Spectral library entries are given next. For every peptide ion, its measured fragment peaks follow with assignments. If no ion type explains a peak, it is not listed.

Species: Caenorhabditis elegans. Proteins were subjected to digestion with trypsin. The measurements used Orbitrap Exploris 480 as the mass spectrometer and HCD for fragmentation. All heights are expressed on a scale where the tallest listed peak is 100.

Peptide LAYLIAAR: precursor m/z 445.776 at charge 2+
136.075 | 88 (imm(Y)); 157.133 | 55 (a2); 158.091 | 6 (y1-NH3); 175.118 | 22 (y1); 185.127 | 42 (b2); 207.112 | 4 (int(AY-CO));
229.127 | 4 (y2-NH3); 235.108 | 4 (int(AY)); 246.155 | 5 (y2); 249.159 | 30 (int(YL-CO)); 277.154 | 13 (int(YL)); 300.168 | 34 (y3-NH3);
317.192 | 30 (y3); 348.190 | 20 (b3); 430.275 | 78 (y4); 543.358 | 61 (y5); 706.421 | 100 (y6); 777.456 | 40 (y7)
Match probability: 99%